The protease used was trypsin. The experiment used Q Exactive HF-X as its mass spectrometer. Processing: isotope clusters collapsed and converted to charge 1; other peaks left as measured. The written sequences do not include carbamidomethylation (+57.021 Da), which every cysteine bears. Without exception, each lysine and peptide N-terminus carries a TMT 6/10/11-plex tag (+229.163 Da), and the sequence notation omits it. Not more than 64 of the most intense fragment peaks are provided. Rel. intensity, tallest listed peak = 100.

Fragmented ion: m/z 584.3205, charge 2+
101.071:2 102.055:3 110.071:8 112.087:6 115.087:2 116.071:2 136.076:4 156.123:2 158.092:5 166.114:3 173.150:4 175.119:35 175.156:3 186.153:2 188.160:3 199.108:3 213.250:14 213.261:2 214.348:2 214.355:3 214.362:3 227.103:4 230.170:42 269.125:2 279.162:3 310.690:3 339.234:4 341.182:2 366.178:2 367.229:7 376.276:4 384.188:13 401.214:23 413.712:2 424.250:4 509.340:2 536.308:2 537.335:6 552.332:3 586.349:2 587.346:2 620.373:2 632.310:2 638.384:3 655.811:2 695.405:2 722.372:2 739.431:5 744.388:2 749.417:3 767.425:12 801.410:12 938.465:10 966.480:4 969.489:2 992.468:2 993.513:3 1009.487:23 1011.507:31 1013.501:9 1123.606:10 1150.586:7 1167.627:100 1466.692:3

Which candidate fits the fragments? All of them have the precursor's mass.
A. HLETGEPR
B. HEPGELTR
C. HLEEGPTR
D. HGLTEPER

HGLTEPER, labeled D.

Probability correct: 99%
Matched peaks:
imm(E) 102.055
imm(H) 110.071
imm(R-NH3) 112.087
y_1-NH3 158.092
y_1 175.119
cleaved tag 230.170
b_4-H2O^2 310.690
a_1 339.234
b_1 367.229
y_3-NH3 384.188
y_3 401.214
b_2 424.250
a_3 509.340
b_3 537.335
b_4-H2O 620.373
b_4 638.384
a_5 739.431
y_6 744.388
b_5-H2O 749.417
b_5 767.425
y_7 801.410
b_7 993.513
precursor 1167.627